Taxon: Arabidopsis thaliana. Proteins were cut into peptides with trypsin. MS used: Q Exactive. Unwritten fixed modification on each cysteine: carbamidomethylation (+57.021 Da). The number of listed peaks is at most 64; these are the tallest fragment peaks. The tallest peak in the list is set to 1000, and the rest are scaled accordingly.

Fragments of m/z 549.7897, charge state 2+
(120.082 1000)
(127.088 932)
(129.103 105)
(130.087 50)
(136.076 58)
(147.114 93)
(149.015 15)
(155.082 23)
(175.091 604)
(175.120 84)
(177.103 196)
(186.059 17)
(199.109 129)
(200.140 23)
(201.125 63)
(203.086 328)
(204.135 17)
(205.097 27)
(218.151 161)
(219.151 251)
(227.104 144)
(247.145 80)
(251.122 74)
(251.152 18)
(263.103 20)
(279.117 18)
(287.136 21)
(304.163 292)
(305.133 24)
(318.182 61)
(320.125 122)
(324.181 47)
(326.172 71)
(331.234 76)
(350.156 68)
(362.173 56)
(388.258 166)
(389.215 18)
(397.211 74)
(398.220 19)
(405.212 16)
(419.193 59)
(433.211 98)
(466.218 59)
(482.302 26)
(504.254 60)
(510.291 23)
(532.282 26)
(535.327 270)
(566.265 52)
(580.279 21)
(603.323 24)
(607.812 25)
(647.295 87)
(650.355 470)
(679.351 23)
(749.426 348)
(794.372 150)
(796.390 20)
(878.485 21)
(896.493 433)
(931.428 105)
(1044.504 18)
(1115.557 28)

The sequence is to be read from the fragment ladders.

The precursor at m/z 549.7897 with charge 2+ has a neutral mass of 1097.565 Da.

y ions: C-terminus first, starting mass water plus a proton (19.018):
y1 147.114: +128.096 = K
y2 218.151: +71.037 = A
y3 331.234: +113.083 = L/I
y4 388.258: +57.024 = G
y5 535.327: +147.069 = F
y6 650.355: +115.028 = D
y7 749.426: +99.071 = V
y8 896.493: +147.067 = F
MH+ exceeds the last y ion by 202.08, corresponding to perhaps A + M, or T + T (order unknown)

Start at 1.007 (a proton) and follow the b series from the N-terminus:
b2 203.086: +202.079 = perhaps A + M, or D + S, or T + T (order unknown)
b3 350.156: +147.070 = F

From these steps alone: <gap 202.079>FVDFGLAK. Leu and Ile weigh the same, so both are written L.

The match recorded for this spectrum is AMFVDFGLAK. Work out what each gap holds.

The gap of 202.079 is AM, calculated 202.078.
The peptide's calculated mass is 1097.558 Da.

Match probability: 99%
Peak identities:
m/z 120.082: Imm-F
m/z 129.103: y1-H2O
m/z 130.087: y1-NH3
m/z 147.114: y1
m/z 175.091: a2
m/z 177.103: FG-CO internal
m/z 200.140: y2-H2O
m/z 201.125: y2-NH3
m/z 203.086: b2
m/z 205.097: FG internal
m/z 218.151: y2
m/z 219.151: FV-CO internal
m/z 247.145: FV internal
m/z 251.122: MF-CO internal
m/z 263.103: DF internal
m/z 279.117: MF internal
m/z 318.182: FGL internal
m/z 320.125: DFG internal
m/z 331.234: y3
m/z 350.156: b3
m/z 362.173: FVD internal
m/z 388.258: y4
m/z 419.193: VDFG internal
m/z 433.211: DFGL internal
m/z 535.327: y5
m/z 650.355: y6
m/z 749.426: y7
m/z 878.485: y8-H2O
m/z 896.493: y8